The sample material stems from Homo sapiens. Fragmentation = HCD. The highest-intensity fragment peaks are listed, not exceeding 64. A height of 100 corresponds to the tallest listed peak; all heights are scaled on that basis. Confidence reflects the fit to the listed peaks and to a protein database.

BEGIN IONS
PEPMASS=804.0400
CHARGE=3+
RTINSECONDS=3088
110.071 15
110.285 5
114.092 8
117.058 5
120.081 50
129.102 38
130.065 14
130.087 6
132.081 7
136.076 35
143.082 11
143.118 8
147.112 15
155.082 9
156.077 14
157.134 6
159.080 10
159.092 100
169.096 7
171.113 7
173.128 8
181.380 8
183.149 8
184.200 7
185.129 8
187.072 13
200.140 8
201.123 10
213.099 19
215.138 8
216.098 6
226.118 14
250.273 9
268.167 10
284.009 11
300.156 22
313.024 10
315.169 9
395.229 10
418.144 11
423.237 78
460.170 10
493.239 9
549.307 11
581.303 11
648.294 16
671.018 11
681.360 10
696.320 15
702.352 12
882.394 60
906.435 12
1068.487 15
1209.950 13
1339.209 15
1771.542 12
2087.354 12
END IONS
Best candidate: EGLLASGAEGGDLTAWGEDGTPLGH (prob. 90%)
PTMs: none; Formula: C103H156N28O39; Mass error: -4.3 ppm; Precursor neutral mass: 2409.098 Da
Annotated peaks: immonium H at 110.071, GL-CO internal at 143.118, y1 at 156.077, LA-CO internal at 157.134, immonium W at 159.092, GL internal at 171.113, LA internal at 185.129, b2 at 187.072, y2 at 213.099, LT internal at 215.138, ASG internal at 216.098, PLG internal at 268.167, b3 at 300.156, b4-H2O at 395.229, y4 at 423.237, y6 at 581.303, b8-H2O at 681.360, y9 at 882.394, y10 at 1068.487